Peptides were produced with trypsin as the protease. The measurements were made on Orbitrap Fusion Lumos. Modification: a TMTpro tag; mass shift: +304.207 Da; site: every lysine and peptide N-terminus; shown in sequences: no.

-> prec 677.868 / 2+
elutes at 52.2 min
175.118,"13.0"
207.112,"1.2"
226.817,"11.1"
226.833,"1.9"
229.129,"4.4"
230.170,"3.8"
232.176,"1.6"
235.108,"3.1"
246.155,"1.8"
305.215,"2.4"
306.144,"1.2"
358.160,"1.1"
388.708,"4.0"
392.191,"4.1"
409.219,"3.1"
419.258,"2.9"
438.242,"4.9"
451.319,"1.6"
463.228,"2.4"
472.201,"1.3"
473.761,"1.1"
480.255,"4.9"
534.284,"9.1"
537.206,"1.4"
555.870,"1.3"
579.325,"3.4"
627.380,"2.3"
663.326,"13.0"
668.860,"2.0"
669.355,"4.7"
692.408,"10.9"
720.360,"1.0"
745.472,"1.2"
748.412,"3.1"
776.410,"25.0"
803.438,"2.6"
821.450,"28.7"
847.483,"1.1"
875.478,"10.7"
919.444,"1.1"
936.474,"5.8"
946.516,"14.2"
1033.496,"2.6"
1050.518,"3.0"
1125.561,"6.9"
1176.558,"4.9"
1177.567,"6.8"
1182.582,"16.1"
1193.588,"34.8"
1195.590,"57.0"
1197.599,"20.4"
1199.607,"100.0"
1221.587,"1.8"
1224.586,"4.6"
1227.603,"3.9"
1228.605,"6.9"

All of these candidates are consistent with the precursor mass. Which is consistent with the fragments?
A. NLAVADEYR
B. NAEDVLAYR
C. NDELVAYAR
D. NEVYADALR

C

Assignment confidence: secure, 99%
Assignments: y(1) = 175.118, y(2)-NH3 = 229.129, y(2) = 246.155, tag ion = 305.215, AYA internal = 306.144, DEL internal = 358.160, y(3)-NH3 = 392.191, y(3) = 409.219, b(1) = 419.258, y(4)-NH3 = 463.228, y(4) = 480.255, b(2) = 534.284, y(5) = 579.325, b(3) = 663.326, prec-H2O^2 = 668.860, prec-NH3^2 = 669.355, y(6) = 692.408, a(4) = 748.412, b(4) = 776.410, y(7)-H2O = 803.438, y(7) = 821.450, a(5) = 847.483, b(5) = 875.478, y(8)-NH3 = 919.444, y(8) = 936.474, b(6) = 946.516